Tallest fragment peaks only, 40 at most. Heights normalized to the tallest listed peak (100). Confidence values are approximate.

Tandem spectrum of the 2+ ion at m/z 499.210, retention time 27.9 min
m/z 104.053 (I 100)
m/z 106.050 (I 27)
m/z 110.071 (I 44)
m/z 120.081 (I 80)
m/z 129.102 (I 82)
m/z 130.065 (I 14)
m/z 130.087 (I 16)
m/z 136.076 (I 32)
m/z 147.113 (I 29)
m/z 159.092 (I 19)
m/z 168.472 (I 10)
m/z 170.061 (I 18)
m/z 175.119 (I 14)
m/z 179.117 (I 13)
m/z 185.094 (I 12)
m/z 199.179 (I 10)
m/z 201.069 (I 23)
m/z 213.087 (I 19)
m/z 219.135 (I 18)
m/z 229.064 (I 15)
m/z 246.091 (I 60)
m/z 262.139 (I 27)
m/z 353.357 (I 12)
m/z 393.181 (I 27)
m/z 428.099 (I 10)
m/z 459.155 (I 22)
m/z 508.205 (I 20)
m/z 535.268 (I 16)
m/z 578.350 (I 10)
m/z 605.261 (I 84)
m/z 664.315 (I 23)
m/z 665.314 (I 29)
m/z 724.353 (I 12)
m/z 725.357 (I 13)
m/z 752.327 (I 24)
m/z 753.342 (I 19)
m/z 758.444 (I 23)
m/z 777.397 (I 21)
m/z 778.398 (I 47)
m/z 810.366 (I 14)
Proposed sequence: MNFPDMDK, probability 0.99
Mods: none
Molecular formula: C42H64N10O14S2
Monoisotopic mass: 996.4045 Da
Explained intensity: 56%
Observed mass: 996.405 Da
What each peak is:
m/z 104.053 (I 100) = Imm-M
m/z 106.050 (I 27) = unknown
m/z 110.071 (I 44) = unknown
m/z 120.081 (I 80) = Imm-F
m/z 129.102 (I 82) = y_1-H2O
m/z 130.065 (I 14) = unknown
m/z 130.087 (I 16) = y_1-NH3
m/z 136.076 (I 32) = unknown
m/z 147.113 (I 29) = y_1
m/z 159.092 (I 19) = unknown
m/z 168.472 (I 10) = unknown
m/z 170.061 (I 18) = unknown
m/z 175.119 (I 14) = unknown
m/z 179.117 (I 13) = unknown
m/z 185.094 (I 12) = int. PD-CO
m/z 199.179 (I 10) = unknown
m/z 201.069 (I 23) = unknown
m/z 213.087 (I 19) = int. PD
m/z 219.135 (I 18) = unknown
m/z 229.064 (I 15) = b_2-NH3
m/z 246.091 (I 60) = b_2
m/z 262.139 (I 27) = y_2
m/z 353.357 (I 12) = unknown
m/z 393.181 (I 27) = y_3
m/z 428.099 (I 10) = unknown
m/z 459.155 (I 22) = int. PDMD
m/z 508.205 (I 20) = y_4
m/z 535.268 (I 16) = unknown
m/z 578.350 (I 10) = unknown
m/z 605.261 (I 84) = y_5
m/z 664.315 (I 23) = unknown
m/z 665.314 (I 29) = unknown
m/z 724.353 (I 12) = unknown
m/z 725.357 (I 13) = unknown
m/z 752.327 (I 24) = y_6
m/z 753.342 (I 19) = unknown
m/z 758.444 (I 23) = unknown
m/z 777.397 (I 21) = unknown
m/z 778.398 (I 47) = unknown
m/z 810.366 (I 14) = unknown

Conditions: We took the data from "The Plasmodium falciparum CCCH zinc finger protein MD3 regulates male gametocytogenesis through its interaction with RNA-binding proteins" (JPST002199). Experimental condition: organism: Plasmodium falciparum. Cleavage enzyme: trypsin. The method of fragmentation was HCD.